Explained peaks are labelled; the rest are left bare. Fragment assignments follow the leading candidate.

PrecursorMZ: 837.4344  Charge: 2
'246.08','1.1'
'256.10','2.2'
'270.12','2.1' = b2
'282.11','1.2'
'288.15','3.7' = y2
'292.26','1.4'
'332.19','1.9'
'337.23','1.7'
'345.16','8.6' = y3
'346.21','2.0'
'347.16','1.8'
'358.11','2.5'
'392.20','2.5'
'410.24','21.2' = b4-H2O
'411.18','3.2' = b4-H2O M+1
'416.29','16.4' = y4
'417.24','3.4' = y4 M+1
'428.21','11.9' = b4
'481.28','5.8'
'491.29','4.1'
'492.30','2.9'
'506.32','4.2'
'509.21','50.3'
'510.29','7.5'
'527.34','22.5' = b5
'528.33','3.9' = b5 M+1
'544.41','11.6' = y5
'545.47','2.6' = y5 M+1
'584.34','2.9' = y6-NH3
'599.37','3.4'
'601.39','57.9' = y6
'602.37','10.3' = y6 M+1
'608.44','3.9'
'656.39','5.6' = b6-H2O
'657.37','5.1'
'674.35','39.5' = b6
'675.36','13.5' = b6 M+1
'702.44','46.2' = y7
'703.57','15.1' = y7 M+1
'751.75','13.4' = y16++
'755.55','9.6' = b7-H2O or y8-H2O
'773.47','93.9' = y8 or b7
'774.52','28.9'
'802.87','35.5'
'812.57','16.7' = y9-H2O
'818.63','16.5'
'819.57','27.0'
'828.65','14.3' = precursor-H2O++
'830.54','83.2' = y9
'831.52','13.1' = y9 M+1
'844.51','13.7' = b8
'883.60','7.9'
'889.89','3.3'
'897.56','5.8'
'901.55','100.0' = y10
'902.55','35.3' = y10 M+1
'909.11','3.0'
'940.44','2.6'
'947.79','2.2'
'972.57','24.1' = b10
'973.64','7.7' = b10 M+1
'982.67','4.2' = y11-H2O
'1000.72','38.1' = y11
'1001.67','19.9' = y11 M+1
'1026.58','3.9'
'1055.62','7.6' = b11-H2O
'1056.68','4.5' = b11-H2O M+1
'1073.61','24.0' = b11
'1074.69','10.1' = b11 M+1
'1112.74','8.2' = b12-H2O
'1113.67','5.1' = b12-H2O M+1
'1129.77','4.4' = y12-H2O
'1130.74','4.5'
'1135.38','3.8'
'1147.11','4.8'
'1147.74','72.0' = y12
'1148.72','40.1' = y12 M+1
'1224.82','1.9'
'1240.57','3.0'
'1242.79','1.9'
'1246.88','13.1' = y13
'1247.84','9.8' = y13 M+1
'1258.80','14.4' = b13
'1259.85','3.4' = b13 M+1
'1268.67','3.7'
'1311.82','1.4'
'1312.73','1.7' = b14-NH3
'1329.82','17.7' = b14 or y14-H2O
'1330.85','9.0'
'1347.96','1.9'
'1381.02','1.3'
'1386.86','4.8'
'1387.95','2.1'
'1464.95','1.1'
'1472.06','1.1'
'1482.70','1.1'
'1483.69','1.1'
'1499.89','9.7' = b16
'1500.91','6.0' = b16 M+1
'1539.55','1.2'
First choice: [+57.0215]-DPGTVFVAGATGQAGIR (confidence 85%)
Calculated mass: 1672.8533 Da; Mass error: +0.6 ppm; Share of listed intensity explained: 78%; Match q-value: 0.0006; Order taken from the database: G3-T4, G9-A10

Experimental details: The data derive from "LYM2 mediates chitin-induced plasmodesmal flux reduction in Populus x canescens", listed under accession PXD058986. The sample originates from Populus tremula x Populus alba. Sample conditions: strain: INRA 717-1B4; material: leaf; extract: chitin bead affinity pull-down, SDS-PAGE gel slice in-gel tryptic digest. The peptides result from digestion with trypsin. What were the spectra measured on? LTQ Orbitrap Velos. The fragment scans are low resolution (about ±0.5 m/z).